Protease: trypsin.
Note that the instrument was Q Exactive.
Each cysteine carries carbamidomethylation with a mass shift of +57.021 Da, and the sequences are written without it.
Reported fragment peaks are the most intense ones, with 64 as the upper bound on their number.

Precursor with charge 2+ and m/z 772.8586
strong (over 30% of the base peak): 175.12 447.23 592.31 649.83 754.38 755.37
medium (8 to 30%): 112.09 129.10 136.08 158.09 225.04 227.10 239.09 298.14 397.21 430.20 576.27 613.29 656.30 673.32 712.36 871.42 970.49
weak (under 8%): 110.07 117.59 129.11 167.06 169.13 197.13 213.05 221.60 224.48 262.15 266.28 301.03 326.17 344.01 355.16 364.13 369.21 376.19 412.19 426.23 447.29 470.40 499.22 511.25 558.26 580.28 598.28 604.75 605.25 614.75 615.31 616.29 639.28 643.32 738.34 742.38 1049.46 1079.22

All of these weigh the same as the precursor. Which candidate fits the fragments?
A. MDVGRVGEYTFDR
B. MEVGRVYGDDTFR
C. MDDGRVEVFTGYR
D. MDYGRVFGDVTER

C, peptide MDDGRVEVFTGYR. Tally of matched b and y ions: 2 for A, 1 for B, 8 for C and 2 for D.

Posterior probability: 99%
Interpreted peaks: 175.12 y1, 643.32 y5, 742.38 y6, 871.42 y7, 970.49 y8, 592.31 y10²⁺, 649.83 y11²⁺, 1049.46 b9, 158.09 y1-NH3, 112.09 R-NH3 immonium, 129.11 R immonium, 136.08 Y immonium